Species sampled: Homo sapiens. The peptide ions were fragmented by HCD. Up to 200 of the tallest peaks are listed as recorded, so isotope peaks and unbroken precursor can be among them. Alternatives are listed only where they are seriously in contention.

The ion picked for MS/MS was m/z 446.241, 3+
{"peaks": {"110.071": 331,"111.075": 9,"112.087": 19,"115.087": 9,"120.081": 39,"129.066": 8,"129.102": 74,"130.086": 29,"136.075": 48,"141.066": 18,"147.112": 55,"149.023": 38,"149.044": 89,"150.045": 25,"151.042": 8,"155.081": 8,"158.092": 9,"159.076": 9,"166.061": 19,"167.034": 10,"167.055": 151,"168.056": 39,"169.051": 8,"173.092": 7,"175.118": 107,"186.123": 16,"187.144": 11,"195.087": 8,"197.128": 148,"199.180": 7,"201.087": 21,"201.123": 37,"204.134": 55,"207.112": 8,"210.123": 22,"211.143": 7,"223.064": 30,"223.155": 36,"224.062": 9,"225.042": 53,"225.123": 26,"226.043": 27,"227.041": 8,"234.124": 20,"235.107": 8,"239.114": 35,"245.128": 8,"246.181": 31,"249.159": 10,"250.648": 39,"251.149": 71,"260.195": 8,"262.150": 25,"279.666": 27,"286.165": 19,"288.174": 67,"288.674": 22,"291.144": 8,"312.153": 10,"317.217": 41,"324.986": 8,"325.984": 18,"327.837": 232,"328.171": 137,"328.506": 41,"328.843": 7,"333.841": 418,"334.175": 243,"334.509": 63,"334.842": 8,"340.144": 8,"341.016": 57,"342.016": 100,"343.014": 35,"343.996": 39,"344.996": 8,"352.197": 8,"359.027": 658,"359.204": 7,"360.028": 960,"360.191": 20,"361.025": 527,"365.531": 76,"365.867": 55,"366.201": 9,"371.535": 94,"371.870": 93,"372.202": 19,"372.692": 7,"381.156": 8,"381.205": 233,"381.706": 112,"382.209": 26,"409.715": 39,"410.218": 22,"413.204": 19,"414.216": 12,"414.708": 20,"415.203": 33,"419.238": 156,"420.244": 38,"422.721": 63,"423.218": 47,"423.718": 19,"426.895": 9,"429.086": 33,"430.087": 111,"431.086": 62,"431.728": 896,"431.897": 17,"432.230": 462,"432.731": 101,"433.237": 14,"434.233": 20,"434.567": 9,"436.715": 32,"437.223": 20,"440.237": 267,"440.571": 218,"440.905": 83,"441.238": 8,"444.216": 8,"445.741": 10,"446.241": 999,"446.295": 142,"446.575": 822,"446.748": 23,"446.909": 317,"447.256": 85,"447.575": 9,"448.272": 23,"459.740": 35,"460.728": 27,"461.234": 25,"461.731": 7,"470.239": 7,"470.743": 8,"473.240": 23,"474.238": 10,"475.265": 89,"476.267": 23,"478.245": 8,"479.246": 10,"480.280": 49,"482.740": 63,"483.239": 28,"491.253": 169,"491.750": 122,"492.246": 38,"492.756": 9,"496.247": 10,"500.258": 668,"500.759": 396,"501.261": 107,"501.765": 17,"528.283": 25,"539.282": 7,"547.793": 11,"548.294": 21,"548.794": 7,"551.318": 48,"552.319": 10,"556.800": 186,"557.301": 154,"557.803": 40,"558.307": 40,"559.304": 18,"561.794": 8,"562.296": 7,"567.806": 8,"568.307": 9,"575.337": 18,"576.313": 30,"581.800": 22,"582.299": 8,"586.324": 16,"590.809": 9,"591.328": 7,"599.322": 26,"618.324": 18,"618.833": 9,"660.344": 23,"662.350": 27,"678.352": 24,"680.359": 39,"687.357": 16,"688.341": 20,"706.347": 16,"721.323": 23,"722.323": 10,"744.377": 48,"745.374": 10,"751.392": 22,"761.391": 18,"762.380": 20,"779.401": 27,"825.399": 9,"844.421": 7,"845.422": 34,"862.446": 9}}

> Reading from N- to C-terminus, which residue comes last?
R, arginine.

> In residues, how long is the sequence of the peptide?
A total of 11 residues.

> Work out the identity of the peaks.
110.071 immonium H, 111.075 immonium H+i, 112.087 immonium R-NH3, 120.081 immonium F, 141.066 int. TG-H2O, 158.092 y1-NH3, 159.076 int. TG, 175.118 y1, 197.128 a2, 207.112 b2-H2O, 210.123 y3²⁺, 223.155 int. LH-CO, 225.123 b2, 239.114 int. HT, 245.128 int. PF, 251.149 int. LH, 288.174 y4²⁺, 288.674 y4²⁺+i, 333.841 y8³⁺, 334.175 y8³⁺+i, 334.509 y8³⁺+2i, 334.842 y8³⁺+3i, 352.197 int. LHT, 371.535 y9³⁺, 371.870 y9³⁺+i, 372.202 y9³⁺+2i, 381.205 y6²⁺, 381.706 y6²⁺+i, 382.209 y6²⁺+2i, 419.238 y3, 420.244 y3+i, 422.721 y7-H2O²⁺, 431.728 y7²⁺, 432.230 y7²⁺+i, 432.731 y7²⁺+2i, 433.237 y7²⁺+3i, 440.237 prec-H2O³⁺, 440.571 prec-H2O³⁺+i, 440.905 prec-H2O³⁺+2i, 441.238 prec-H2O³⁺+3i, 444.216 int. TGER, 446.241 prec³⁺, 446.575 prec³⁺+i, 446.909 prec³⁺+2i, 459.740 b8²⁺, 475.265 b4, 476.267 b4+i, 491.253 y8-H2O²⁺, 491.750 y8-H2O²⁺+i, 500.258 y8²⁺, 500.759 y8²⁺+i, 501.261 y8²⁺+2i, 501.765 y8²⁺+3i, 547.793 y9-H2O²⁺, 556.800 y9²⁺, 557.301 y9²⁺+i, 557.803 y9²⁺+2i, 558.307 y9²⁺+3i, 575.337 y4, 576.313 b5, 581.800 b10²⁺, 582.299 b10²⁺+i, 687.357 y5-NH3, 762.380 b7, 845.422 y7-NH3, 862.446 y7

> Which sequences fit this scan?
(pyro)-QLLHTGERPFR (very high, 99%)